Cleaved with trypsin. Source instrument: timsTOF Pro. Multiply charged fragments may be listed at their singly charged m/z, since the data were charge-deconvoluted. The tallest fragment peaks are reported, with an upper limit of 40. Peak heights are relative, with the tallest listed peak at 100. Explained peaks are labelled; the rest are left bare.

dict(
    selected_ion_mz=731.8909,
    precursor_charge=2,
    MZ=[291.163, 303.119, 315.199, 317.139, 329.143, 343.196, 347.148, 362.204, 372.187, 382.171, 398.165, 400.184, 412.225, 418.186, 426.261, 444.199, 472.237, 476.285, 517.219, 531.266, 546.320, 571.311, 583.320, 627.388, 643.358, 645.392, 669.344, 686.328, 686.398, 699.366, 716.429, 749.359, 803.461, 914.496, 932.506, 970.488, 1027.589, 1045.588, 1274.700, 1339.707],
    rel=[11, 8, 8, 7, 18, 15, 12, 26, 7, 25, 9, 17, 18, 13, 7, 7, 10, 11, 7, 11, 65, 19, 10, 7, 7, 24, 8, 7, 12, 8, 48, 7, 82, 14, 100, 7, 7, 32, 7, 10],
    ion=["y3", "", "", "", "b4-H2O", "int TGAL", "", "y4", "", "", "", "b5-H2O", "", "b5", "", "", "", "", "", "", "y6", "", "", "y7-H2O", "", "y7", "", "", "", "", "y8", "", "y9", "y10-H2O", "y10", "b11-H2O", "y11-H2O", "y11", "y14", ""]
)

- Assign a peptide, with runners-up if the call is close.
  STTGALESAVAIASGK (confidence 99%)

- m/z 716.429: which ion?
  At m/z 716.429 the ion is y8, which denotes the last 8 residues (AVAIASGK), charge 1+.

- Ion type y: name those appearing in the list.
  y3, y4, y6, y7, y8, y9, y10, y11 and y14.

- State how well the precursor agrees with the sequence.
  The calculated m/z equals 731.8910; accordingly, the error equals -0.2 ppm.

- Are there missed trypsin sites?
  No, none.